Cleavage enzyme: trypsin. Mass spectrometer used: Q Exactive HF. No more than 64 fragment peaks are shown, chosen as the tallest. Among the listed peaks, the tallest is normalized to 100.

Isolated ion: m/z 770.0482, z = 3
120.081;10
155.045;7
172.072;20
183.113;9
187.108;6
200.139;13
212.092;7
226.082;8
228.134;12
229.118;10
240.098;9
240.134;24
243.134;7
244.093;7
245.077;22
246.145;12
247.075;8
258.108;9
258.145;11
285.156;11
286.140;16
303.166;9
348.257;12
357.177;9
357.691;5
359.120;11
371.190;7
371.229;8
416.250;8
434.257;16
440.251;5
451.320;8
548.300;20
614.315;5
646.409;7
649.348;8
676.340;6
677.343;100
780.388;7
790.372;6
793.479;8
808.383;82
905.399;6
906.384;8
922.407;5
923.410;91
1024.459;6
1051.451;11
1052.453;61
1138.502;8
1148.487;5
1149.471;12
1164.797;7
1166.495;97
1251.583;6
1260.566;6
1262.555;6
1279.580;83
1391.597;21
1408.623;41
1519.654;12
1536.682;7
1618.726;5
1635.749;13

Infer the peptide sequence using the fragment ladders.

With a charge of 3+, the precursor at m/z 770.0482 amounts to 2307.123 Da as a neutral molecule.

y ions read from the C-terminal end; the starting point is water plus a proton (19.018):
y2 246.145: +227.127 = possibly A + R, or L/I + N, or Q + V (order not shown)
y3 303.166: +57.021 = G
y4 416.250: +113.084 = L/I
Interval from the last y ion to the full peptide (MH+): 1891.88 = an unread stretch

Start at 1.007 (a proton) and follow the b series from the N-terminus:
b1 434.257: +433.250 = E with the terminal +304.21
b2 548.300: +114.043 = N
b3 677.343: +129.043 = E
b4 808.383: +131.040 = M
b5 923.410: +115.027 = D
b6 1052.453: +129.043 = E
b7 1166.495: +114.042 = N
b8 1279.580: +113.085 = L/I
b9 1408.623: +129.043 = E
b10 1536.682: +128.059 = Q
b11 1635.749: +99.067 = V

Between the cleavages of b 1635.749 and y 416.250, by the precursor mass: 257.14 = possibly R + T (order not shown)

Together the steps give (+304.21)-ENEMDENLEQV{257.14}LG{227.127}, with each open stretch written as its mass. L is written for L/I.

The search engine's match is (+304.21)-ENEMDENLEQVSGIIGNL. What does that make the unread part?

The gap of 257.14 is SGI, calculated 257.138.
The gap of 227.127 is NL, calculated 227.127.
The whole peptide comes to 2307.122 Da, against 2307.123 measured.

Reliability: 99%
Ions assigned: 172.072 is int. GN, 187.108 is int. VS, 226.082 is int. NE-H2O, 228.134 is y2-H2O, 229.118 is y2-NH3, 240.098 is int. EQ-H2O, 240.134 is int. SGI-H2O, 243.134 is int. LE, 244.093 is int. NE, 245.077 is int. DE, 246.145 is y2, 247.075 is int. MD, 258.108 is int. EQ, 258.145 is int. SGI, 285.156 is y3-H2O, 286.140 is y3-NH3, 303.166 is y3, 357.177 is int. ENL, 359.120 is int. DEN, 371.190 is int. LEQ, 371.229 is int. SGII, 416.250 is y4, 434.257 is b1, 548.300 is b2, 649.348 is a3, 677.343 is b3, 780.388 is a4, 790.372 is b4-H2O, 808.383 is b4, 905.399 is b5-H2O, 906.384 is b5-NH3, 923.410 is b5, 1024.459 is a6, 1052.453 is b6, 1138.502 is a7, 1148.487 is b7-H2O, 1149.471 is b7-NH3, 1166.495 is b7, 1251.583 is a8, 1262.555 is b8-NH3, 1279.580 is b8, 1391.597 is b9-NH3, 1408.623 is b9, 1519.654 is b10-NH3, 1536.682 is b10, 1618.726 is b11-NH3, 1635.749 is b11